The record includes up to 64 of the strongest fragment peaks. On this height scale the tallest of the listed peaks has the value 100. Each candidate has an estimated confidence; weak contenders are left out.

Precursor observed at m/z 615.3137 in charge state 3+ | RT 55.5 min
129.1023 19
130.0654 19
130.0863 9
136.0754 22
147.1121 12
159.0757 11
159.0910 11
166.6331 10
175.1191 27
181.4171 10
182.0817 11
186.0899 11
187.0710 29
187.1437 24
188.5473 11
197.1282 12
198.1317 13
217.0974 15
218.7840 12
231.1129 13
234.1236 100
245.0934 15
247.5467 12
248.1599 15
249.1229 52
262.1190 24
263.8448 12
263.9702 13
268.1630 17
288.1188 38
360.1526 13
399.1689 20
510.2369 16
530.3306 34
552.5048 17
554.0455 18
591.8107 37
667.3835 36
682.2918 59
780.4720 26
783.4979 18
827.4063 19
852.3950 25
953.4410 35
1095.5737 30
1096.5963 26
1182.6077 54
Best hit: NFGETISGEELHEILR [90%]
Formula: C80H126N22O28; Calculated monoisotopic mass: 1842.9112 Da; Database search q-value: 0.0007; Protein match: Glycerol-3-phosphate dehydrogenase (LOC103507480, A0A3Q0IP96); Residues: 448-463
Labelled peaks: y1 at 175.12; a2 at 234.12; b2-NH3 at 245.09; b2 at 262.12; internal GET at 288.12; y4 at 530.33; y10^2+ at 591.81; y5 at 667.38; y6 at 780.47; y9 at 1095.57; y10 at 1182.61

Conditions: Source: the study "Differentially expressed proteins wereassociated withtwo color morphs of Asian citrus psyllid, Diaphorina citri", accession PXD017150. The sample analysed here came from Diaphorina citri. Peptides were produced with trypsin as the protease. The spectra were recorded on Q Exactive.